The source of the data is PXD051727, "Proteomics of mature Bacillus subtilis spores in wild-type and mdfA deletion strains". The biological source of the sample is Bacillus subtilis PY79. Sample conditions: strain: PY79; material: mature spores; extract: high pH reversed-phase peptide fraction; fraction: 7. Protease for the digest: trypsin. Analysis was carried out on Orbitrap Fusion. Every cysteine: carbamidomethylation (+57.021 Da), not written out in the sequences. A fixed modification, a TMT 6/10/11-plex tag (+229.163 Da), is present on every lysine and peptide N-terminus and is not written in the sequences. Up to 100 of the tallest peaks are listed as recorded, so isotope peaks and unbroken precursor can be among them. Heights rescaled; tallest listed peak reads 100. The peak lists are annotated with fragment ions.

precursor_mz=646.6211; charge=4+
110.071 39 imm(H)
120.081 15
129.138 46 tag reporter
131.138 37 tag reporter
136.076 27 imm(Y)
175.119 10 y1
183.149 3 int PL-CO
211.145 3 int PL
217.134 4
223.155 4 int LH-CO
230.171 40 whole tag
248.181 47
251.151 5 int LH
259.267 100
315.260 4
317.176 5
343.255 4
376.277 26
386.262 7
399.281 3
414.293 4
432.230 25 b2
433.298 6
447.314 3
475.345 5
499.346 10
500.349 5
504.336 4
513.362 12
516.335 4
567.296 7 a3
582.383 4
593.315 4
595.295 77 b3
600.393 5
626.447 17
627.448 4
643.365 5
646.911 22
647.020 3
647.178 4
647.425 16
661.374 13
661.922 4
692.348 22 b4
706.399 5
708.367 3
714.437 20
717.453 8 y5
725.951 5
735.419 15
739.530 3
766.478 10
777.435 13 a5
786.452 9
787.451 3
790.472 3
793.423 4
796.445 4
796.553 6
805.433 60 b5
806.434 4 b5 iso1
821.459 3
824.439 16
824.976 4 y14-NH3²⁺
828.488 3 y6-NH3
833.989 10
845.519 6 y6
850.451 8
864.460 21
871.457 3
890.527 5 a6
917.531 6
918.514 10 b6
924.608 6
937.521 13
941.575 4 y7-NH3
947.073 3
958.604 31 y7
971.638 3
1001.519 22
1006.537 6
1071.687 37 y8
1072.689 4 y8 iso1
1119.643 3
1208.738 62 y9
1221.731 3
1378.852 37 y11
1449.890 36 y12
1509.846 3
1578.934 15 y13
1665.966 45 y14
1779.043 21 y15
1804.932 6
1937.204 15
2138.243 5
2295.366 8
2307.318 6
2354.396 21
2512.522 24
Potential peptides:
1) SDYPLLSEAGLHLLQAGGKR (0.99)
PTMs: only the fixed ones
Chemical formula: C110[13C]8H193N29[15N]2O33
Monoisotopic mass: 2582.4586 Da
Mass error: -1.3 ppm
Share of listed intensity explained: 53%
Bond coverage: 14 of 19
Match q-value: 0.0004
Source protein: Heptaprenyl diphosphate synthase component 2 (hepT, P31114)
Protein positions: 55-74
Order not fixed by the main ion series: S1-D2, G10-L11, A16-K19